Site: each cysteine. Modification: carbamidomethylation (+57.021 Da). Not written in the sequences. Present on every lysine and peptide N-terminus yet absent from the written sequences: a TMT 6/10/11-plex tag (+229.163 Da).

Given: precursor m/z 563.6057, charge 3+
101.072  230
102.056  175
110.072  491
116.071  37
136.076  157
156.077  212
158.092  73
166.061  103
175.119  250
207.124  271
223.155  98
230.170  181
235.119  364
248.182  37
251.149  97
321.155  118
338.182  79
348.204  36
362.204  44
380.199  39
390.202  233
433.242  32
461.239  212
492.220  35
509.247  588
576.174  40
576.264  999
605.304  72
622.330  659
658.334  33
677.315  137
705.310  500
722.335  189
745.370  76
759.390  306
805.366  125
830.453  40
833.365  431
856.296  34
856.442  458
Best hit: CADEQPHIGNYR (high, 99%)
Chemical formula: C68[13C]4H110N21[15N]O23S; Calculated monoisotopic mass: 1687.7939 Da; Error: +0.8 ppm; Explained intensity: 90%; Cleavages seen: 10 of 11; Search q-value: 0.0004; Source protein: MAP/microtubule affinity-regulating kinase 3 (MARK3, P27448); Position in protein: 46-57; Species: Homo sapiens; Neutral mass: 1687.795 Da
Peak assignments:
immonium Q 101.072
immonium E 102.056
immonium H 110.072
immonium Y 136.076
y_1-17 158.092
y_1 175.119
int PH-28 207.124
int HI-28 223.155
cleaved tag 230.170
int PH 235.119
int HI 251.149
y_2-17 321.155
y_2 338.182
int PHI 348.204
a_1 362.204
y_6^2+ 380.199
b_1 390.202
a_2 433.242
b_2 461.239
y_4-17 492.220
y_4 509.247
b_3 576.264
y_5-17 605.304
y_5 622.330
a_4 677.315
b_4 705.310
y_6 759.390
a_5 805.366
b_5 833.365
y_7 856.442

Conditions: In terms of species, the sample is from Homo sapiens. Lysate mix (HEK293, K-562, placenta, HepG2) incubated with kinobeads and inhibitor dose series (30 uM start, 5-fold dilution); TMT labelled, no offline fractionation, Orbitrap LC-MS/MS. Sample conditions: material: lysate mix of HEK293, K-562, HepG2 cells and placenta; method: kinobeads pull-down, TMT labelled. The sample was digested using trypsin.